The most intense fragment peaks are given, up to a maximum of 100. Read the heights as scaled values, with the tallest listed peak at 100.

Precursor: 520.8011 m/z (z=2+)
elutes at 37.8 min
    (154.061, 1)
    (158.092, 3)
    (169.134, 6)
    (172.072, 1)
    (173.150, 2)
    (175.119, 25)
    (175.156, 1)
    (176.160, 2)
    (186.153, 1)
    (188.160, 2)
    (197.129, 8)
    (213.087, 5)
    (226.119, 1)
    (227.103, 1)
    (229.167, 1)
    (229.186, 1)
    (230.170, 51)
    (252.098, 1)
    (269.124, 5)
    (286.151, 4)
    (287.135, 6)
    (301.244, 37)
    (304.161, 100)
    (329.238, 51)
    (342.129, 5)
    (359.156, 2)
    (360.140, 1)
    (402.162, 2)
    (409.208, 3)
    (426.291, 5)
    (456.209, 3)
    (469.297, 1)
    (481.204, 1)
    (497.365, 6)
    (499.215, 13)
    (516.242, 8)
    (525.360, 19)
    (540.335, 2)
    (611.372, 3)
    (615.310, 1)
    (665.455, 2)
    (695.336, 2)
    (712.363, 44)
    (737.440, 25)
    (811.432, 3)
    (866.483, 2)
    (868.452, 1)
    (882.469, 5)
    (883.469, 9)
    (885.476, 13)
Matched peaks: 158.092 (y1-17), 169.134 (PV-28 internal), 175.119 (y1), 197.129 (PV internal), 213.087 (PD internal), 230.170 (whole tag), 286.151 (y2-18), 287.135 (y2-17), 301.244 (a1), 304.161 (y2), 329.238 (b1), 342.129 (PDE internal), 402.162 (y3-17), 409.208 (PVPD internal), 426.291 (b2), 497.365 (a3), 499.215 (y4-17), 516.242 (y4), 525.360 (b3), 615.310 (y5), 695.336 (y6-17), 712.363 (y6), 737.440 (b5), 866.483 (b6)
Candidate sequences:
- (tmt)-VPVPDER: 99%
Chemical formula: C43[13C]4H78N11[15N]O14; Matched intensity: 86%; Bonds covered: 5 of 6; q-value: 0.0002; Neutral mass: 1039.588 Da

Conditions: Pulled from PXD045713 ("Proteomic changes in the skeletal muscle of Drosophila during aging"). The material is from Drosophila melanogaster. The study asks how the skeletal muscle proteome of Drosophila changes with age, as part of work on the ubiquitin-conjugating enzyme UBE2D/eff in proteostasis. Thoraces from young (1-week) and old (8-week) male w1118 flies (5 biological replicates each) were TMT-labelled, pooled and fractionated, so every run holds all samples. Recorded for this sample: run type: fraction series; strain: w1118; material: thorax (skeletal muscle), male; mixed conditions: age 1 week and 8 weeks; fraction: 10. Proteins were proteolysed with trypsin. Tandem mass spectra were obtained on Orbitrap Fusion by means of HCD fragmentation.